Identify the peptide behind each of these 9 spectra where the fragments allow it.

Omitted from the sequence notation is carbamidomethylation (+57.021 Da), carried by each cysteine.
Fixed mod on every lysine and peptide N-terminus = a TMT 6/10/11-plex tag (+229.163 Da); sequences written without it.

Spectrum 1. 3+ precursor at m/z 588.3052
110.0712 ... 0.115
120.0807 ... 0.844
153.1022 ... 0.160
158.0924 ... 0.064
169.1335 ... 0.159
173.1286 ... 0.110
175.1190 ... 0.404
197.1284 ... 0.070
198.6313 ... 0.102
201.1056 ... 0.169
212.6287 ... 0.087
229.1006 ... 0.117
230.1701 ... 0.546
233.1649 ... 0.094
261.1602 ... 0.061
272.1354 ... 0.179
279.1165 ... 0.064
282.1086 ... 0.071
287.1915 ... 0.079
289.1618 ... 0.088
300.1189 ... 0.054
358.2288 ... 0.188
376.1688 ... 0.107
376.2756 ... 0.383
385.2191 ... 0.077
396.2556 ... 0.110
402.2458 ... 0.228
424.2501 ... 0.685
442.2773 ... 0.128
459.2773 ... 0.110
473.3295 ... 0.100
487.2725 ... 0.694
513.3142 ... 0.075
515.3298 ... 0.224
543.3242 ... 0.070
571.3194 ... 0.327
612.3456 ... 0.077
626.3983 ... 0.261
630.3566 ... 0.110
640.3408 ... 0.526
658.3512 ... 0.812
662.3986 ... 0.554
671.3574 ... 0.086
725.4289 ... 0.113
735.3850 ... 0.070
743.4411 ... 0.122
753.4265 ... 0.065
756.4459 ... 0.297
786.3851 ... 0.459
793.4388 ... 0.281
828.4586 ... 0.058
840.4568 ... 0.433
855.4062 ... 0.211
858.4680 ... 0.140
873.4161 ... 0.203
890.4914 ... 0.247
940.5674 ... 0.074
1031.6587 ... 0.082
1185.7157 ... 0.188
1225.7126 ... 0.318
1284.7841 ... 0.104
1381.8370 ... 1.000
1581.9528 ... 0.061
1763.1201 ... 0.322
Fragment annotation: 175.1190 y1 +R; 289.1618 y2 +N; 402.2458 y3 +I; 515.3298 y4 +I; 662.3986 y5 +F; 793.4388 y6 +M; 890.4914 y7 +P; 358.2288 b1 +Q; 487.2725 b2 +E; 671.3574 b4 +PS; 786.3851 b5 +D; 873.4161 b6 +S; 158.0924 y1-NH3; 272.1354 y2-NH3; 385.2191 y3-NH3; 855.4062 b6-H2O; 459.2773 a2; 282.1086 int PSD-H2O; 300.1189 int PSD; 376.1688 int PMF; 120.0807 immonium F; 230.1701 intact tag
Best hit: QEPSDSPMFIINR
Confidence in the match: 0.99
Could also be: nothing close
Chemical formula: C74[13C]4H124N19[15N]O24S | Measured neutral mass: 1761.894 Da | Order taken from the database: P3-S4

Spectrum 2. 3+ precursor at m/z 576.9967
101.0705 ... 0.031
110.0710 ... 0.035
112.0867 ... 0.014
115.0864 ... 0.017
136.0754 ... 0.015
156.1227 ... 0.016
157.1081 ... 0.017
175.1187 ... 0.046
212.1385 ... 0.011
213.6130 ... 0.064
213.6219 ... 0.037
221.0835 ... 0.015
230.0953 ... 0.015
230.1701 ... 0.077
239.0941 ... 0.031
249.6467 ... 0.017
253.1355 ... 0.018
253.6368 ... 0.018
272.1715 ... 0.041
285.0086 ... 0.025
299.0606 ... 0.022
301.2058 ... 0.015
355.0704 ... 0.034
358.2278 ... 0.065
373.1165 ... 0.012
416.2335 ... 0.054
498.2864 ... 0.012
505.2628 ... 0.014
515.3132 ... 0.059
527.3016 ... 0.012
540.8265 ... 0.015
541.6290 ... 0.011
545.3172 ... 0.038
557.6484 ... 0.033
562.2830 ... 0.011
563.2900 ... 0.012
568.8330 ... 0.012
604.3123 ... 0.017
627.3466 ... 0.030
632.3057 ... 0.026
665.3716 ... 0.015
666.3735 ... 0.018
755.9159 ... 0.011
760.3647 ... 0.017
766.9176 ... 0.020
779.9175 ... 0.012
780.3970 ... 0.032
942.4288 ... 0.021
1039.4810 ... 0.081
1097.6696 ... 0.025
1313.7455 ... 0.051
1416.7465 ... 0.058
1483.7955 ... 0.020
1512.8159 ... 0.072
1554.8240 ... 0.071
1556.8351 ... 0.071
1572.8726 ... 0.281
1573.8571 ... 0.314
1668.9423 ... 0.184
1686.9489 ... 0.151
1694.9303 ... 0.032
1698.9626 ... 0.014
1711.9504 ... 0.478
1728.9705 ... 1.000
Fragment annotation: 175.1187 y1 +R; 272.1715 y2 +P; 1097.6696 y7; 1313.7455 y9 +SE; 301.2058 b1 +A; 416.2335 b2 +D; 632.3057 b4 +SE; 760.3647 b5 +Q; 157.1081 y1-H2O; 540.8265 y7-NH3²⁺; 604.3123 a4; 1728.9705 precursor; 101.0705 immonium Q; 112.0867 immonium R-NH3; 230.1701 intact tag
Best hit: ADSEQPSKRPR
Confidence in the match: 0.90
Could also be: nothing close
Chemical formula: C67[13C]8H127N21[15N]2O23 | Measured neutral mass: 1727.968 Da | Order taken from the database: S3-E4, P6-R9

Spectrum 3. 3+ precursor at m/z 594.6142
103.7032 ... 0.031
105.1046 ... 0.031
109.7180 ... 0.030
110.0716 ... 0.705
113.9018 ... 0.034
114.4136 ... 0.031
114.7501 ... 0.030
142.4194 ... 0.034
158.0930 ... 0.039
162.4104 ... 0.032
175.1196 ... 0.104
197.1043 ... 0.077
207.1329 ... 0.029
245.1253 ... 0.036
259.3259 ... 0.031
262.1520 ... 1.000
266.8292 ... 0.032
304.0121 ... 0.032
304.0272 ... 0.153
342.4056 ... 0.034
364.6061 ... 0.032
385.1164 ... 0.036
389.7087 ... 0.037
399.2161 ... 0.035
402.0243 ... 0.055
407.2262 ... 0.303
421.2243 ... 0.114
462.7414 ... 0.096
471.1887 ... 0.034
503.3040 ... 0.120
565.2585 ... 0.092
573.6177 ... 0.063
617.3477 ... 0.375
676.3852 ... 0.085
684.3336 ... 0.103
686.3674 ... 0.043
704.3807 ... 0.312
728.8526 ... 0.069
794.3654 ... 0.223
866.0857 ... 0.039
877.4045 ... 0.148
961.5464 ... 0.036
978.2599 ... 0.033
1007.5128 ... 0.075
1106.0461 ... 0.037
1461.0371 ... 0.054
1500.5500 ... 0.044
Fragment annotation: 175.1196 y1 +R; 262.1520 y2 +S; 565.2585 y5 +STD; 794.3654 y7 +TQ; 503.3040 b3 +SSV; 617.3477 b4 +N; 704.3807 b5 +S; 421.2243 b6²⁺ +H; 158.0930 y1-NH3; 245.1253 y2-NH3; 877.4045 y8-CH4SO; 686.3674 b5-H2O; 676.3852 a5; 110.0716 immonium H
Best hit: SSVNSHM(+15.99)TQSTDSR
Confidence in the match: 0.99
Could also be: nothing close
Chemical formula: C66[13C]4H117N22[15N]O29S | Measured neutral mass: 1780.821 Da | Order taken from the database: S1-V3, T8-Q9, S10-D12

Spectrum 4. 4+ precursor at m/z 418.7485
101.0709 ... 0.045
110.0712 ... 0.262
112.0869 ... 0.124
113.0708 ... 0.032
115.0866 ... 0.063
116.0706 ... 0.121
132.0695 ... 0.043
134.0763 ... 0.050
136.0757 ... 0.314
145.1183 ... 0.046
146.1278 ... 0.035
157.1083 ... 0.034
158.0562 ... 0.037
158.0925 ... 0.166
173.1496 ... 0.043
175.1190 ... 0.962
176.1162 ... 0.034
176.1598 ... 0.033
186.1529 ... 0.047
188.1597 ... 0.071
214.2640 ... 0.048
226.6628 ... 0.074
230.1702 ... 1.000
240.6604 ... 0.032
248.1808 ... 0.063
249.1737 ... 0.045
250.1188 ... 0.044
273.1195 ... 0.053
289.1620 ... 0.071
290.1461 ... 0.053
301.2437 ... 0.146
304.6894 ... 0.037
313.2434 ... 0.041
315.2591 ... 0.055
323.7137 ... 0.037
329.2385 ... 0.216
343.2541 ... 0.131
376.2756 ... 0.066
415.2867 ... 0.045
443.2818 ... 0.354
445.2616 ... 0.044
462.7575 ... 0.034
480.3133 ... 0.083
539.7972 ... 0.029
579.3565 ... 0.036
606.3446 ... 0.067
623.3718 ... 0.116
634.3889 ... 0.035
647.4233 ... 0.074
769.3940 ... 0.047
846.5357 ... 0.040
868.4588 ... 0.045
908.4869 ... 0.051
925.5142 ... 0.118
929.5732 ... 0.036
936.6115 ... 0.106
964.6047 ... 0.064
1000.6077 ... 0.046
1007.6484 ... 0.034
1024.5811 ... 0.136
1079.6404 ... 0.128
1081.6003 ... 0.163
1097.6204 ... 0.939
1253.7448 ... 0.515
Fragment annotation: 175.1190 y1 +R; 846.5357 y6; 343.2541 b1 +L; 480.3133 b2 +H; 240.6604 b2²⁺; 304.6894 b3²⁺ +Q; 157.1083 y1-H2O; 158.0925 y1-NH3; 929.5732 y7-CH4SO; 1000.6077 y8-CH4SO; 315.2591 a1; 101.0709 immonium Q; 110.0712 immonium H; 112.0869 immonium R-NH3; 230.1702 intact tag
Best hit: LHQAM(+15.99)KGVGTR
Confidence in the match: 0.95
Could also be: nothing close
Chemical formula: C66[13C]8H128N20[15N]2O19S | Measured neutral mass: 1670.965 Da | Order taken from the database: A4-M5, K6-T10

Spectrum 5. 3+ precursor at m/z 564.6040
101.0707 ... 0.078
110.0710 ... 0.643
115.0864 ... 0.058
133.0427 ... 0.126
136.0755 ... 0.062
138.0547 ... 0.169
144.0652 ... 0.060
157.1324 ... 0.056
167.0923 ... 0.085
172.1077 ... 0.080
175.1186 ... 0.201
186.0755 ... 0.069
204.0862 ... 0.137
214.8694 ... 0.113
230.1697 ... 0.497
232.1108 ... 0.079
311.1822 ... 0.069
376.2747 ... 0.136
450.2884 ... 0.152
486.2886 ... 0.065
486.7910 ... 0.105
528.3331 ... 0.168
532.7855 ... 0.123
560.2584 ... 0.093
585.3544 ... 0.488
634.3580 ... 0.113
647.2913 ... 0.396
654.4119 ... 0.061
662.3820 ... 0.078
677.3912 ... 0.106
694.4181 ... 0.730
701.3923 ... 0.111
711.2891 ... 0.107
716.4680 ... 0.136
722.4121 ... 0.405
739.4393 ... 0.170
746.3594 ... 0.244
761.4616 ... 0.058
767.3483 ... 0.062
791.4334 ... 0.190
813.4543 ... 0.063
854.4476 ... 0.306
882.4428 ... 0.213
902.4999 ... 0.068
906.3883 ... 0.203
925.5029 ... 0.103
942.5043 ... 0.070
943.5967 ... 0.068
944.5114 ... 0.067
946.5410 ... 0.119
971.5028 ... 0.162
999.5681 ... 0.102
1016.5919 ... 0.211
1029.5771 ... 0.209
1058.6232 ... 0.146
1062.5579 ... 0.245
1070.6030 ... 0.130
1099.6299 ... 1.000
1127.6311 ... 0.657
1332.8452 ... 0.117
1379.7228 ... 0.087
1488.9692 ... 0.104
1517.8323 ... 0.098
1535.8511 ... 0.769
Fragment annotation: 175.1186 y1 +R; 711.2891 y7; 528.3331 b3 +IGQ; 585.3544 b4 +G; 722.4121 b5 +H; 882.4428 b6 +C; 560.2584 y6-CH4SO; 647.2913 y7-CH4SO; 746.3594 y8-CH4SO; 906.3883 y9-CH4SO; 694.4181 a5; 854.4476 a6; 101.0707 immonium Q; 110.0710 immonium H; 133.0427 immonium C(cam); 230.1697 intact tag
Best hit: IGQGHCVSGM(+15.99)GMGR
Confidence in the match: 0.50
Could also be: IGQGHCVSGMGM(+15.99)GR [0.40]
Measured neutral mass: 1690.790 Da

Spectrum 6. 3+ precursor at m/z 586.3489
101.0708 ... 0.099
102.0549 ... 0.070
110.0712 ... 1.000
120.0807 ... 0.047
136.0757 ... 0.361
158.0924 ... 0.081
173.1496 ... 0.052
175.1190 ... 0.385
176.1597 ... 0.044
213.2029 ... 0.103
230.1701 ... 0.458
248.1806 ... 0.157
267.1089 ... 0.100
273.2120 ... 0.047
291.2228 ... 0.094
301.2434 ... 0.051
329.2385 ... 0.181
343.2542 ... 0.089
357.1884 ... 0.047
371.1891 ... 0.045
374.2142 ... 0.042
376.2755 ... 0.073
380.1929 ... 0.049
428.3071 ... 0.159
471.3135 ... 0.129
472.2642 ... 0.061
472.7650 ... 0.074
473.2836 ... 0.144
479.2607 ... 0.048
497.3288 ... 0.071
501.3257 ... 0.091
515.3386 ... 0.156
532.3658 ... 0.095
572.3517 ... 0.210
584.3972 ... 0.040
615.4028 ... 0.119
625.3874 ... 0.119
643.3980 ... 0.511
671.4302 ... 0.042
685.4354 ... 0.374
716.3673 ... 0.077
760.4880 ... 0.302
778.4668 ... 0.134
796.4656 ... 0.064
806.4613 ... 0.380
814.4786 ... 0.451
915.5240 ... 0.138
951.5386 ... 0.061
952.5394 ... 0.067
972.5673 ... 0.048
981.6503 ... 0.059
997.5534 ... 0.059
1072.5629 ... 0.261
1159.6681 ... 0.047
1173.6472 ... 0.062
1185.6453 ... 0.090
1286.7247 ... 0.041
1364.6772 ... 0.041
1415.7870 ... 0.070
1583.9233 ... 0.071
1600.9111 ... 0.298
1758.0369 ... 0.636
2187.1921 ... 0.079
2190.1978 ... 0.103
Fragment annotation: 175.1190 y1 +R; 760.4880 y4 +LKD; 972.5673 y6 +PD; 1173.6472 y8 +SN; 1286.7247 y9 +I; 472.2642 y10³⁺ +Q; 343.2542 b1 +L; 471.3135 b2 +Q; 584.3972 b3 +I; 671.4302 b4 +S; 997.5534 b7 +NPD; 158.0924 y1-NH3; 101.0708 immonium Q; 230.1701 intact tag
Best hit: LQISNPDLKDR
Confidence in the match: 0.90
Could also be: nothing close
Chemical formula: C71[13C]8H135N19[15N]2O23 | Measured neutral mass: 1756.025 Da | Order taken from the database: P6-D7, L8-D10

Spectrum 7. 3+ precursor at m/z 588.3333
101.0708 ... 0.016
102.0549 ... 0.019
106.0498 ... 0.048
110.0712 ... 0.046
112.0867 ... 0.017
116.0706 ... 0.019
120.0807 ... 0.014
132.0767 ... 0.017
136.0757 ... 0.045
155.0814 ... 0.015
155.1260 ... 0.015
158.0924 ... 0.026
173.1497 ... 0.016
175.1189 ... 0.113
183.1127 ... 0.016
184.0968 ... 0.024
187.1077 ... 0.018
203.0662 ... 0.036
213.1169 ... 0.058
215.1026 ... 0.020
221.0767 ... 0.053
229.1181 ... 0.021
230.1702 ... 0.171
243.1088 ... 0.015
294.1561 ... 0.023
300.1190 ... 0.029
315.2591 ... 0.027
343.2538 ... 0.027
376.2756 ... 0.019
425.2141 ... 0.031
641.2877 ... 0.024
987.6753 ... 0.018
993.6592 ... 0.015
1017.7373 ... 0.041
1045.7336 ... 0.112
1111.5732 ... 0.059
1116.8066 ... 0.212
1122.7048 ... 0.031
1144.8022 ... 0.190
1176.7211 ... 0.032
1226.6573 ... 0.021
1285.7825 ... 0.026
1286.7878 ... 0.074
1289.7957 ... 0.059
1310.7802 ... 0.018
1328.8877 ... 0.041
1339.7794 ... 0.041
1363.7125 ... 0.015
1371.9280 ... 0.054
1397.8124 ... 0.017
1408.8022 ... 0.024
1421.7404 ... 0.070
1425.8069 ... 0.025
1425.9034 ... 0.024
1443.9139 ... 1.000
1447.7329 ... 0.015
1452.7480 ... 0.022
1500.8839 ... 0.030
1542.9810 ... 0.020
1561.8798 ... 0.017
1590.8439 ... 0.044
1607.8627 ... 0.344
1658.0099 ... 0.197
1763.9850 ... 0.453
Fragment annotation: 175.1189 y1 +R; 425.2141 y3 +SY; 641.2877 y5 +SE; 1226.6573 y8 +KVE; 1363.7125 y9 +H; 343.2538 b1 +I; 993.6592 b5; 1122.7048 b6 +E; 1425.8069 b9 +SES; 158.0924 y1-NH3; 315.2591 a1; 1397.8124 a9; 102.0549 immonium E; 110.0712 immonium H; 112.0867 immonium R-NH3; 136.0757 immonium Y; 230.1702 intact tag
Best hit: IGHKVESESYR
Confidence in the match: 0.90
Could also be: nothing close
Chemical formula: C72[13C]8H129N19[15N]2O23 | Measured neutral mass: 1761.978 Da | Order taken from the database: K4-V5, S7-E8

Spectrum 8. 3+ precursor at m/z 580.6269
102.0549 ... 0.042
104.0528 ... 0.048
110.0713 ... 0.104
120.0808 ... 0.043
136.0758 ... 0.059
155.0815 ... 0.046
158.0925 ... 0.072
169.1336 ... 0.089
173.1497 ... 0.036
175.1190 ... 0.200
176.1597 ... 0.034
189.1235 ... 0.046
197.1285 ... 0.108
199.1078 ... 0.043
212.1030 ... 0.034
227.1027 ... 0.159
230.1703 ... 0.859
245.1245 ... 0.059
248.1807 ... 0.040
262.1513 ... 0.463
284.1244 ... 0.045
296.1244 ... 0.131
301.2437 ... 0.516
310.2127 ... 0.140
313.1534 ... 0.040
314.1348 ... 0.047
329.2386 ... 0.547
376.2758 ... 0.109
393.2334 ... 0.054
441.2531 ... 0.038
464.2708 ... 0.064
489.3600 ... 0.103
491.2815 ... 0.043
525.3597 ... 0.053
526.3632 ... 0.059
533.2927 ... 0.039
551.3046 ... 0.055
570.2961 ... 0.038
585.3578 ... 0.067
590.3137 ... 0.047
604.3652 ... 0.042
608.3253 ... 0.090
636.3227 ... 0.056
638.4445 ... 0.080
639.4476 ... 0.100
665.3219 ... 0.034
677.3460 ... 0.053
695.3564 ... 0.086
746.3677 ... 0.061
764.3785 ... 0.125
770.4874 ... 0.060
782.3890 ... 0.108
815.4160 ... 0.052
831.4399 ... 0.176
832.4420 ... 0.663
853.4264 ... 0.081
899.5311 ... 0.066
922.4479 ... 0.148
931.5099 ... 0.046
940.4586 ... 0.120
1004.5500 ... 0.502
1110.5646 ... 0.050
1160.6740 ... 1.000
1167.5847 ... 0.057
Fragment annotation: 189.1235 y2 +VA; 393.2334 b1 +Y; 464.2708 b2 +A; 551.3046 b3 +S; 608.3253 b4 +G; 695.3564 b5 +S; 782.3890 b6 +S; 853.4264 b7 +A; 940.4586 b8 +S; 1110.5646 b10 +LG; 1167.5847 b11 +G; 533.2927 b3-H2O; 590.3137 b4-H2O; 677.3460 b5-H2O; 764.3785 b6-H2O; 922.4479 b8-H2O; 102.0549 immonium E; 136.0758 immonium Y; 230.1703 intact tag
Best hit: YASGSSASLGGPESAVA
Confidence in the match: 0.90
Could also be: nothing close
Chemical formula: C71[13C]4H119N18[15N]O28 | Measured neutral mass: 1738.859 Da | Order taken from the database: L9-G10, P12-A15, V16-A17

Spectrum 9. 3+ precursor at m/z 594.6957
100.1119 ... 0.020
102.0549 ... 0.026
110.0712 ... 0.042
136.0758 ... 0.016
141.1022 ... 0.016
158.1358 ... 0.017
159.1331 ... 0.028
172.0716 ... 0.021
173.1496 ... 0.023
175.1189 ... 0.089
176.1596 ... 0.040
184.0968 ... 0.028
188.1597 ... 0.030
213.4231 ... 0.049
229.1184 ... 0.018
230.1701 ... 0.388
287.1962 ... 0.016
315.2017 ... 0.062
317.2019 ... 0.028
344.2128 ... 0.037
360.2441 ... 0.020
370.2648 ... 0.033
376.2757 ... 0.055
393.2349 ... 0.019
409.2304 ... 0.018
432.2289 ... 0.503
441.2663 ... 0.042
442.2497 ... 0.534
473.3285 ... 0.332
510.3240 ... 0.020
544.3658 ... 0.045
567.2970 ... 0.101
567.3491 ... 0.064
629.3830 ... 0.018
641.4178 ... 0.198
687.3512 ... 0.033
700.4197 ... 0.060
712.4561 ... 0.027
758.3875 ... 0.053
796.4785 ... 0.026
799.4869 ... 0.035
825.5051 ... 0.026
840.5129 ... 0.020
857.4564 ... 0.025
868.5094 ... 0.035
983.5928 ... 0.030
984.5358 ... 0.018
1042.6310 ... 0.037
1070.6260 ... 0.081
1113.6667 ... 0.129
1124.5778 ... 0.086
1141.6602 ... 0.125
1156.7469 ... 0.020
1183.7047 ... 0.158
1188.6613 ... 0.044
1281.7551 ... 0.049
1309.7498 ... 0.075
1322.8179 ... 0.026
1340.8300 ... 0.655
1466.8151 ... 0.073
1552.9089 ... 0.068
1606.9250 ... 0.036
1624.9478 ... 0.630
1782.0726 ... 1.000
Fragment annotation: 376.2757 y1 +K; 473.3285 y2 +P; 544.3658 y3 +A; 641.4178 y4 +P; 712.4561 y5 +A; 799.4869 y6 +S; 1156.7469 y7 +K; 1340.8300 y9 +PS; 442.2497 b2 +PD; 983.5928 b5 +PSK; 1070.6260 b6 +S; 1141.6602 b7 +A; 1309.7498 b9 +PA; 1322.8179 y9-H2O; 1042.6310 a6; 1113.6667 a7; 1281.7551 a9; 1782.0726 precursor; 629.3830 int PSKS; 700.4197 int PSKSA; 230.1701 intact tag
Best hit: PDPSKSAPAPK
Confidence in the match: 0.99
Could also be: nothing close
Chemical formula: C72[13C]12H139N16[15N]3O22 | Measured neutral mass: 1781.065 Da | Order taken from the database: P1-D2, P3-S4

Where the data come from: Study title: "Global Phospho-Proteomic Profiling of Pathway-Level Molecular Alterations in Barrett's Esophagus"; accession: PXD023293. Species of origin: Homo sapiens. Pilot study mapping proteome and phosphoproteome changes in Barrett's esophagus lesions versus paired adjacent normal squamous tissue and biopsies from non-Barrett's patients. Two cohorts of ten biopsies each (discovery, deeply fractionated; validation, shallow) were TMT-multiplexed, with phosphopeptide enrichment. enzyme=trypsin. Which instrument? Q Exactive HF-X. The peak lists were processed by MaxQuant, which moves fragments of known charge to their 1+ m/z.